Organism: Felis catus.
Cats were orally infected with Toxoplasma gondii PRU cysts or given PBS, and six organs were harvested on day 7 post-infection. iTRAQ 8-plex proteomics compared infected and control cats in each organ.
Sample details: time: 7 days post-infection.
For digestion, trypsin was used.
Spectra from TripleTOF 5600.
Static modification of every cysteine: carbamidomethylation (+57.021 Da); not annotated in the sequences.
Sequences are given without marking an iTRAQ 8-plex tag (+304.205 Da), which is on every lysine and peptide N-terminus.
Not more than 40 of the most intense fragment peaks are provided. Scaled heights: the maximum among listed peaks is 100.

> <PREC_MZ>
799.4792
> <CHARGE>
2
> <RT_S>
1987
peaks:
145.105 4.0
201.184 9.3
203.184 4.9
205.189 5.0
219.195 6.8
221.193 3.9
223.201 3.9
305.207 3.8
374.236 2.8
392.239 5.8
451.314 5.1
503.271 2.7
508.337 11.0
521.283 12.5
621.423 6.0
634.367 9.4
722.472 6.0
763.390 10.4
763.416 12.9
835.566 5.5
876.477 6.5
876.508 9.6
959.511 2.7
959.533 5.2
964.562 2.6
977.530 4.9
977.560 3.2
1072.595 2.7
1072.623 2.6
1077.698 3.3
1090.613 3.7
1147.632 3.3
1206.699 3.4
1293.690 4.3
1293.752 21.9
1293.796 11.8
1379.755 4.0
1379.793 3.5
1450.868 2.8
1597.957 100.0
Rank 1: SELELTLGK (prob. 0.99)
Elemental formula: C57[13C]14H124N16[15N]2O22 | Calculated monoisotopic mass: 1596.9548 Da | Explained intensity: 62% | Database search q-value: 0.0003 | Species: Felis catus | Measured neutral mass: 1596.944 Da | Order not shown by the fragments: none
Peak annotations: 451.314 y1 +K, 508.337 y2 +G, 621.423 y3 +L, 722.472 y4 +T, 835.566 y5 +L, 1077.698 y7 +LE, 392.239 b1 +S, 521.283 b2 +E, 634.367 b3 +L, 763.416 b4 +E, 876.508 b5 +L, 977.560 b6 +T, 1090.613 b7 +L, 1147.632 b8 +G, 503.271 b2-H2O, 959.533 b6-H2O, 1072.623 b7-H2O, 1597.957 precursor